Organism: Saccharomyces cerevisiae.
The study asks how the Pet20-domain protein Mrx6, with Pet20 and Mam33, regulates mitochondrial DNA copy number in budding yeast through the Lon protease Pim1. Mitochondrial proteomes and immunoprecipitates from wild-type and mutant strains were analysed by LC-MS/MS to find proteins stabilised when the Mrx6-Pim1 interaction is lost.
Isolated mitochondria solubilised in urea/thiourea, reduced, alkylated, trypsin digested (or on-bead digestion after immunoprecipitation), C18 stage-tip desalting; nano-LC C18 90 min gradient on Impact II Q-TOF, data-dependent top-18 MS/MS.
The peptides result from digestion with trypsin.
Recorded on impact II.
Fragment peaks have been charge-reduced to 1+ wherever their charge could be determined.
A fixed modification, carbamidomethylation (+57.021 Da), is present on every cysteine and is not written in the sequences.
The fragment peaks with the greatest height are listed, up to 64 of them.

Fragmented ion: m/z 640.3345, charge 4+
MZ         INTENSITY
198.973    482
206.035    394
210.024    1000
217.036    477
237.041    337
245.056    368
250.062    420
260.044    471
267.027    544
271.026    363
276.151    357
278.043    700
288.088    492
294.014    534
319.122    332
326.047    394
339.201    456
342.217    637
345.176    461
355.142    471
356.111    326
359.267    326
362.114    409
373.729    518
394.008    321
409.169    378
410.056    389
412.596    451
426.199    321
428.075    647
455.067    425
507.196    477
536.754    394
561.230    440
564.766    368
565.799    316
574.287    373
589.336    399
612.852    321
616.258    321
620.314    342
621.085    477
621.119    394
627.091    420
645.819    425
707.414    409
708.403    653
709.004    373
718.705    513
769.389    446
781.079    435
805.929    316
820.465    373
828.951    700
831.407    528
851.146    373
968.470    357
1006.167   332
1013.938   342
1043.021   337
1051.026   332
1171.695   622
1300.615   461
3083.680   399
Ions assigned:
y13 2+ 828.951
y9 1171.695
b4 345.176
y11 2+ 707.414
y17 2+ 1051.026
y3 359.267
Suggested sequence: SLGSIDNTNNEEILDRWLELVK, 90%
Modifications: none
Molecular formula: C111H180N30O39
Precursor mass error: +2.5 ppm
Share of listed intensity explained: 10%
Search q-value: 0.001
Organism: Saccharomyces cerevisiae
Residues the ladder does not order: S1-S4, D6-N9, N10-E11, E12-I13, L14-E19, L20-K22